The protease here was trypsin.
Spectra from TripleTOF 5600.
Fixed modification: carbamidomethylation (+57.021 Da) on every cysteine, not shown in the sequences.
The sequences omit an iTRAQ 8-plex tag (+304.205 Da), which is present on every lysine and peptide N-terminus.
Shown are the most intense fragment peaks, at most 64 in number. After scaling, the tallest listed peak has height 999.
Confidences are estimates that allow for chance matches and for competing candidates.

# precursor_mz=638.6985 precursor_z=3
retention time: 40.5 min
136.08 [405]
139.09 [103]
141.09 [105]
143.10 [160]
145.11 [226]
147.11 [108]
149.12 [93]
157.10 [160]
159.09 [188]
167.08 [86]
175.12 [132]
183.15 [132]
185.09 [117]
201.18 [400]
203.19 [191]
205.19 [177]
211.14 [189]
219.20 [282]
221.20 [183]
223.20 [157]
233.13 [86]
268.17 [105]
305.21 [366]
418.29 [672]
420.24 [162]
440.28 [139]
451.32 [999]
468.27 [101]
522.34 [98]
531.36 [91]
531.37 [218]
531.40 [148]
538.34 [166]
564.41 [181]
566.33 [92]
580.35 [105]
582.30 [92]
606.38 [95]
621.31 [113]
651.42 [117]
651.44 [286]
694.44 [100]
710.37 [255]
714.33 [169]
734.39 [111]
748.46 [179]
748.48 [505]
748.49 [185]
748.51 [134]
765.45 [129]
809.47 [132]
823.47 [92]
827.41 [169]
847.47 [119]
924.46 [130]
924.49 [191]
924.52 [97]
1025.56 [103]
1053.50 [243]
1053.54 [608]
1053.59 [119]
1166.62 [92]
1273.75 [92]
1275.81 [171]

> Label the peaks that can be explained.
m/z 136.08: imm Y
m/z 305.21: whole tag
m/z 418.29: b1
m/z 451.32: y1
m/z 531.37: b2
m/z 564.41: y2
m/z 651.44: y3
m/z 694.44: b3
m/z 748.49: y4
m/z 809.47: b4
m/z 924.49: b5
m/z 1053.54: b6
m/z 1166.62: b7

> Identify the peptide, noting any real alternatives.
LIYDDEIPSLK (fairly high)

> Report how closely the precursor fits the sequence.
Theoretical m/z = 638.7063, thus error = -12.2 ppm.